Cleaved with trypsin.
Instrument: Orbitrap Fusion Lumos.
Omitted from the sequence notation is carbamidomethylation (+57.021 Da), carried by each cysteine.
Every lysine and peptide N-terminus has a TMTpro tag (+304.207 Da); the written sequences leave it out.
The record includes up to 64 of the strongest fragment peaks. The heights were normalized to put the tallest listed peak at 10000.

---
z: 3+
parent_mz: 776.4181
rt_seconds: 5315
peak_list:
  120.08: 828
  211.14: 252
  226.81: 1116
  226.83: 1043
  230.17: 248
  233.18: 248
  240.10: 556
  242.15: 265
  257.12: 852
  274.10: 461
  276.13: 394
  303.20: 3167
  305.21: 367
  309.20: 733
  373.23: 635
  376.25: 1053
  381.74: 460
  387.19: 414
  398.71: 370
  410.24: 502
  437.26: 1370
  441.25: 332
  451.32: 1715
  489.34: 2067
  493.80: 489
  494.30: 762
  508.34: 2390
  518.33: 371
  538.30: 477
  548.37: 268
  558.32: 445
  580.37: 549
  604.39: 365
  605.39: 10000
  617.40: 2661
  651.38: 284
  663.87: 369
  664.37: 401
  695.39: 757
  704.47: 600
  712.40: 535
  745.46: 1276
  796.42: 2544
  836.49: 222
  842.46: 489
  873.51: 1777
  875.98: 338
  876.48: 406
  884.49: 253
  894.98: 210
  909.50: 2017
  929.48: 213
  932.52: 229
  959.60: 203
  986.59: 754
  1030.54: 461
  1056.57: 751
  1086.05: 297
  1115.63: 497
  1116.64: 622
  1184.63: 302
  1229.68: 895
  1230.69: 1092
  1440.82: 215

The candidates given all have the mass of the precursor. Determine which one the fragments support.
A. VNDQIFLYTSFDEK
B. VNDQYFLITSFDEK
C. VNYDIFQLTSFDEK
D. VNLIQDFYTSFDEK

The answer is C, VNYDIFQLTSFDEK. Matched ions (b and y): 7 for A, 8 for B, 11 for C and 7 for D.

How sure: 99%
Annotated peaks: 120.08 immonium F, 305.21 intact tag, 451.32 y1, 518.33 b2, 580.37 y2, 695.39 y3, 796.42 b4, 842.46 y4, 909.50 b5, 929.48 y5, 1030.54 y6, 1056.57 b6, 1184.63 b7